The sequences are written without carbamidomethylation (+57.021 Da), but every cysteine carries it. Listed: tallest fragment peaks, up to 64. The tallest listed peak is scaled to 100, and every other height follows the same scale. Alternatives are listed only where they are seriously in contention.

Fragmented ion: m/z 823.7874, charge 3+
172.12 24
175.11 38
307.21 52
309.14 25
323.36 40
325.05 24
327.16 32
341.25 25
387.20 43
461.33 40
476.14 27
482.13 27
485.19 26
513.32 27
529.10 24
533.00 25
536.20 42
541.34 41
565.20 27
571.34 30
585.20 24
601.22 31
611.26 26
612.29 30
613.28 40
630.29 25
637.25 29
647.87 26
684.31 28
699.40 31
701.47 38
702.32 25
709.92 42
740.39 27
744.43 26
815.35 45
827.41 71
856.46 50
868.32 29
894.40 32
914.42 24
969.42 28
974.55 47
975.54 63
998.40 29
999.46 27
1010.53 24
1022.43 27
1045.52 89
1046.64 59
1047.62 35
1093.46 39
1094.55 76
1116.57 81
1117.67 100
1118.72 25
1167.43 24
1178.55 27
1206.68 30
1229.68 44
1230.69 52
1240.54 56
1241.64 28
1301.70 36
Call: IKGDQAENIEAAIAAFQQALLVR
Reliability: 0.99
Modified residues: none
Elemental formula: C109H181N31O34
Precursor error: +0.7 ppm
Intensity explained: 37%
Cleavages seen: 14 of 22
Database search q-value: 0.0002
Source protein: TPR repeat (Tery_4959, Q10V51)
Position in protein: 626-648
Protein's organism: Trichodesmium erythraeum
Observed mass: 2468.340 Da
Residues whose order the peaks leave open: K2-A6, E7-N8, E10-A11, A19-L20, L21-V22
Peak identities: 175.11 (y1+) | 307.21 (b6++) | 387.20 (y3+) | 485.19 (b9++) | 571.34 (y5+) | 585.20 (b11++) | 612.29 (b12-NH3++ or b12-H2O++) | 613.28 (b6+) | 699.40 (y6+) | 827.41 (y7+) | 856.46 (b8+) | 969.42 (b9+) | 974.55 (y8+) | 1045.52 (y9+) | 1046.64 (y9+ M+1) | 1116.57 (y10+) | 1178.55 (y22++) | 1229.68 (y11+) | 1240.54 (b12+) | 1241.64 (b12+ M+1)

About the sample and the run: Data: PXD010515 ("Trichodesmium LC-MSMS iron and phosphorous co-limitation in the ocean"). Derived from Trichodesmium erythraeum IMS101. Experimental condition: strain: IMS101. Enzyme used for proteolysis: trypsin. Spectrometer: Orbitrap Fusion. Low-resolution MS/MS; allow 0.5 m/z on fragment masses.